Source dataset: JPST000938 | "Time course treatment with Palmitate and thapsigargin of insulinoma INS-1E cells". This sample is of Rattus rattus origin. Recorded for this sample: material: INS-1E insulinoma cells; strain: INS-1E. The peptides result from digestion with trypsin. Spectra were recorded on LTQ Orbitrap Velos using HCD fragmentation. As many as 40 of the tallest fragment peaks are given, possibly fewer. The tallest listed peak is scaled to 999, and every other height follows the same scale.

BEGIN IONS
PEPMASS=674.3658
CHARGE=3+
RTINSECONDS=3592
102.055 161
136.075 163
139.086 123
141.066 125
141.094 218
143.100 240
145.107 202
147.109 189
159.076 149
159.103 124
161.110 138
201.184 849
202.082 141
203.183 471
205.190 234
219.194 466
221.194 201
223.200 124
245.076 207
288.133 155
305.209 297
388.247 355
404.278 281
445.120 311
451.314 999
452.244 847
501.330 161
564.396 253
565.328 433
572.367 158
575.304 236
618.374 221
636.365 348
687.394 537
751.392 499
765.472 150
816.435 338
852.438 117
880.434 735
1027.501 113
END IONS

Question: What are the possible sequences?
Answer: {"[iTRAQ8plex]-M[Oxidation]LADEFGTASNIK[iTRAQ8plex]": "99%"}

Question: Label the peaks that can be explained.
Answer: 451.314 = y1, 452.244 = b1, 880.434 = b5, 687.394 = b4-64, 751.392 = b4, 565.328 = b2, 636.365 = b3, 816.435 = b5-64, 305.209 = intact tag, 564.396 = y2, 102.055 = imm. E, 501.330 = b2-64, 572.367 = b3-64, 765.472 = y4, 852.438 = a5, 1027.501 = b6

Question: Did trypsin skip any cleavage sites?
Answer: Missed cleavages: none.

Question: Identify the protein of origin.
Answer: Eukaryotic peptide chain release factor subunit 1 (Etf1, Q5U2Q7, Rattus norvegicus), residues 51 to 63.

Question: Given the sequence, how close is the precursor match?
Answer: The theoretical value, m/z 674.3660, yields a relative error of -0.2 ppm.